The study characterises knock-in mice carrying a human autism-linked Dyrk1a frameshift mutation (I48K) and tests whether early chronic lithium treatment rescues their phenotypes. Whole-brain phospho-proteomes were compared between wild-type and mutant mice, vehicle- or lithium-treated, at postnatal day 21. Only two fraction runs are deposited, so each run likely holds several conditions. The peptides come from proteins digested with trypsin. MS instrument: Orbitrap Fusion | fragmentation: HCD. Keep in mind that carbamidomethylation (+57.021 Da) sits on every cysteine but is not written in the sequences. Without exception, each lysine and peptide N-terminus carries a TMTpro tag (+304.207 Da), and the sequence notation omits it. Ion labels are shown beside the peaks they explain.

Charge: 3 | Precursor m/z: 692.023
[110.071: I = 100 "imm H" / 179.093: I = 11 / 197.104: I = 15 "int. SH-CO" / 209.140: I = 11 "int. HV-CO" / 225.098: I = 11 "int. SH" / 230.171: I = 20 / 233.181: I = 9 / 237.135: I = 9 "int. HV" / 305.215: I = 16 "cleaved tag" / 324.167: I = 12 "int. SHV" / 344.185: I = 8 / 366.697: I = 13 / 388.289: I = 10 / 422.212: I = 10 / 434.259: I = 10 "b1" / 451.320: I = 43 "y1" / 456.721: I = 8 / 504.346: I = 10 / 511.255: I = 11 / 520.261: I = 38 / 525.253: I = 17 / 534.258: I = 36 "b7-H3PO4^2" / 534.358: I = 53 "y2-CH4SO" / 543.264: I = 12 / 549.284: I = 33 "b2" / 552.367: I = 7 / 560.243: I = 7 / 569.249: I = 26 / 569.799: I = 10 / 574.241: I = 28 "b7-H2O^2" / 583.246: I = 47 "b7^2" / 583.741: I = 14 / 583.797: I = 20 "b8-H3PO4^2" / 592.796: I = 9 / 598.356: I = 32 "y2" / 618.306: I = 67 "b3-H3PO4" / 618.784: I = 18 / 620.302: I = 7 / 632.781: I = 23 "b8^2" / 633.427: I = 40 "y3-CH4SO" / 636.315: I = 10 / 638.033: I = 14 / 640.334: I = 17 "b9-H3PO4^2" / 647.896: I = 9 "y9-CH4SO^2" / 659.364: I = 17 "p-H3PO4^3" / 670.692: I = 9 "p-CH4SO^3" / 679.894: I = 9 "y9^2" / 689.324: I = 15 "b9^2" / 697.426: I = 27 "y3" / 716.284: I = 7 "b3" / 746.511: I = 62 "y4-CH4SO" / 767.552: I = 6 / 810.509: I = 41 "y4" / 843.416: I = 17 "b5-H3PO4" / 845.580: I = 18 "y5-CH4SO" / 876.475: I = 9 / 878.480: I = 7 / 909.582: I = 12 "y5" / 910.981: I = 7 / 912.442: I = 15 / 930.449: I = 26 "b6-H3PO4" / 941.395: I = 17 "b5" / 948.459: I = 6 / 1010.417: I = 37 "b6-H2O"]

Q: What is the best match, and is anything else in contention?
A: EDS(+79.97)PQSHVLVM(+15.99)K
Assignment confidence: 99%
Not ruled out: none in contention

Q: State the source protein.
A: Sodium/potassium-transporting ATPase subunit alpha-2 (Atp1a2, Q6PIE5), residues 494 to 505.

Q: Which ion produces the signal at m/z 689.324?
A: It is b9^2 at m/z 689.324: the first 9 residues (EDSPQSHVL), charge 2+.

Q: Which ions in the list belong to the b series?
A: b1, b2, b3, b5, b7, b8 and b9.